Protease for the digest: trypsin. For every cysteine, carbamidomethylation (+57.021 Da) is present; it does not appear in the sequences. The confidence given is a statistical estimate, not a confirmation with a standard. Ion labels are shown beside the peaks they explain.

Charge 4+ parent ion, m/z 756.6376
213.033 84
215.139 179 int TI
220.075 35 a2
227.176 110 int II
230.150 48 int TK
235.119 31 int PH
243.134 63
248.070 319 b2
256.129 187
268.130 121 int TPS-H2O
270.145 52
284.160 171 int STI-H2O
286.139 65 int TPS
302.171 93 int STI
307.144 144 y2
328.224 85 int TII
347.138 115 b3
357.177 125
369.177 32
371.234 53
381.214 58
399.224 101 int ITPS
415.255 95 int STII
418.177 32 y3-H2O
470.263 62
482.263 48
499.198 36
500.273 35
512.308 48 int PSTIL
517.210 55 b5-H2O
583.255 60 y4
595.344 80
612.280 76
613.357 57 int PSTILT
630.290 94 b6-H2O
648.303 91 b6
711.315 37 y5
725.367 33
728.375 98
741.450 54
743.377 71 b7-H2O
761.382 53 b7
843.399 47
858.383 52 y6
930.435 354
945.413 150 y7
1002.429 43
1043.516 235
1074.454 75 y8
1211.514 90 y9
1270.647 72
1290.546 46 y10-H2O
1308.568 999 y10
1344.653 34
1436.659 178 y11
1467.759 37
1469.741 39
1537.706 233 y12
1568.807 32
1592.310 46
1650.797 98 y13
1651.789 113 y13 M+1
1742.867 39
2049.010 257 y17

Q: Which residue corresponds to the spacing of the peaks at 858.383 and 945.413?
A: Peak-to-peak difference 87.030; matches serine (S), residue mass 87.032.

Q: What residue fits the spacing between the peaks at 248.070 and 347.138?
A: The match is valine (V): gap 99.068, residue mass 99.068.

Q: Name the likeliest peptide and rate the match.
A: SCVSTIIITPSTILTKPHESFQFECK, 99%

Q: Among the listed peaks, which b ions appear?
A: b2, b3, b6 and b7.

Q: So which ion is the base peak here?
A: The peak at m/z 1308.568 comes from y10, that is, the last 10 residues (PHESFQFECK), charge 1+.

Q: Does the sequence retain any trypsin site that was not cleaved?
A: No, none.

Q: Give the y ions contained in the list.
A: y2, y4, y5, y6, y7, y8, y9, y10, y11, y12, y13 and y17.